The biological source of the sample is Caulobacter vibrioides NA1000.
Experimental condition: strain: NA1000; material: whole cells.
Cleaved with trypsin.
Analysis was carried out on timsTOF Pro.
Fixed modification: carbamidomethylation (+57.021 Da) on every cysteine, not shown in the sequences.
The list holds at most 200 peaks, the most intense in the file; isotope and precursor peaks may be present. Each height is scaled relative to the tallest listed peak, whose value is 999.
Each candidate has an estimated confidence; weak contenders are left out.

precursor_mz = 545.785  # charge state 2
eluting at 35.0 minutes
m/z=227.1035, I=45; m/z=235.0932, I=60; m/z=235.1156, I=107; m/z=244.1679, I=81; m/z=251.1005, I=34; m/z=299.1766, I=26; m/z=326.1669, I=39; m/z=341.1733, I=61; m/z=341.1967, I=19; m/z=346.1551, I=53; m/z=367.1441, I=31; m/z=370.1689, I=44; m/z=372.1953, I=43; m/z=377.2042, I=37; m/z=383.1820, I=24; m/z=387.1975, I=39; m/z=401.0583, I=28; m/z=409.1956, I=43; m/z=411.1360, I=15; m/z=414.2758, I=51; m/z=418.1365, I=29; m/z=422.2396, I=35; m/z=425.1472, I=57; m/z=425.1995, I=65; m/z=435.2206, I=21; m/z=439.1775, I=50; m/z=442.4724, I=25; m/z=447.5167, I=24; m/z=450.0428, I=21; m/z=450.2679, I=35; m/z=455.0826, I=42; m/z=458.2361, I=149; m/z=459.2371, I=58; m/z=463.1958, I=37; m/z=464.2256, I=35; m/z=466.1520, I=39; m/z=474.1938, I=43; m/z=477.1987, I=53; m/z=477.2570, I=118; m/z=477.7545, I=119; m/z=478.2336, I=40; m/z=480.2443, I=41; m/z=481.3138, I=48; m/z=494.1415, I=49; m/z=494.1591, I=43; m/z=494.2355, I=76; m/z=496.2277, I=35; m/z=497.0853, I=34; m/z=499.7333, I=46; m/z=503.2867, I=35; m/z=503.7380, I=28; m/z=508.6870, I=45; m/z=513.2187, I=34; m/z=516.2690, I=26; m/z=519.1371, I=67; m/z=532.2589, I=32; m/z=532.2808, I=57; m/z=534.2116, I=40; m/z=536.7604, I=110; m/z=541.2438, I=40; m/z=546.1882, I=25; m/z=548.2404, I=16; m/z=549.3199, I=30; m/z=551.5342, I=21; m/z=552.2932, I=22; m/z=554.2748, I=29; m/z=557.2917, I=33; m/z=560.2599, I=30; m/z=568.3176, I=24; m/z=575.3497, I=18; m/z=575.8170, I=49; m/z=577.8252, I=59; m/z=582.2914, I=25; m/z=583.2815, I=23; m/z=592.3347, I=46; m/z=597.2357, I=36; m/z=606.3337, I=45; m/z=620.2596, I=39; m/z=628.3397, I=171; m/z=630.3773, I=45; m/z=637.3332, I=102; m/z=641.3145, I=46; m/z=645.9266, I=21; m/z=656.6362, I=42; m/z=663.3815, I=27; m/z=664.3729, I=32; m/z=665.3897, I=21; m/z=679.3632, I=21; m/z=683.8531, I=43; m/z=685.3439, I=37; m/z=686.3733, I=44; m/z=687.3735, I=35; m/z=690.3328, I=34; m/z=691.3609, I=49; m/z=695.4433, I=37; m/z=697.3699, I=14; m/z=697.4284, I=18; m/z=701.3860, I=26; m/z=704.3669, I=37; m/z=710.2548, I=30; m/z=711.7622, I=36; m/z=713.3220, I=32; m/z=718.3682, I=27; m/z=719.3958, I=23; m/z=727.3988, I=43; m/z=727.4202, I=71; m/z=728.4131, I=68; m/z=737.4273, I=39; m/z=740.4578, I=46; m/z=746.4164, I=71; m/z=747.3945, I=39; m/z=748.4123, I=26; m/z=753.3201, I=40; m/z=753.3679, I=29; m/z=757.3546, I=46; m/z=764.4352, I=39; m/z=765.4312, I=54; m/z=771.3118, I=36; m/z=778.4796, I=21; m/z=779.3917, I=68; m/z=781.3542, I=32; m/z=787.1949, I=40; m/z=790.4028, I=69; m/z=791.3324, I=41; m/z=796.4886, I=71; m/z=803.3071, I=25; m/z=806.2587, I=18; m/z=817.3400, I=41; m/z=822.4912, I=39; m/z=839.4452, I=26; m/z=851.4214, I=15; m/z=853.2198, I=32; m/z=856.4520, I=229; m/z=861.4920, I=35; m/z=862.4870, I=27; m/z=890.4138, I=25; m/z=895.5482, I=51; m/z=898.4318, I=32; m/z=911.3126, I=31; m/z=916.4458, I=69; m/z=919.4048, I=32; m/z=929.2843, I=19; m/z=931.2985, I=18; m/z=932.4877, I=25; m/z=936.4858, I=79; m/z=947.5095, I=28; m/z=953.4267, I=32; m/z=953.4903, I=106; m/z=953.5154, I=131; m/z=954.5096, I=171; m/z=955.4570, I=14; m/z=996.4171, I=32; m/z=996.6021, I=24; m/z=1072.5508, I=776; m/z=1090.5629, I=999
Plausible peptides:
1) HPEVAVAPDR 99%
Mods: none | Elemental formula: C47H75N15O15 | Monoisotopic mass: 1089.5567 Da | Intensity explained: 30% | Bonds covered: 7 of 9 | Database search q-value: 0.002 | Source protein: TolB protein (CCNA_00115, A0A0H3C2S9) | Organism: Caulobacter vibrioides | Neutral mass: 1089.555 Da | Residues whose order the peaks leave open: A5-V6, P8-D9
Peak annotations: 387.1975 -> y3; 458.2361 -> y4; 628.3397 -> y6; 727.4202 -> y7; 856.4520 -> y8; 953.5154 -> y9; 477.2570 -> y9++; 235.1156 -> b2; 704.3669 -> b7; 916.4458 -> b9; 370.1689 -> y3-NH3; 936.4858 -> y9-NH3; 346.1551 -> b3-H2O; 686.3733 -> b7-H2O; 898.4318 -> b9-H2O; 1090.5629 -> prec; 459.2371 -> y4 isotope; 477.7545 -> y9++ isotope; 687.3735 -> b7-H2O isotope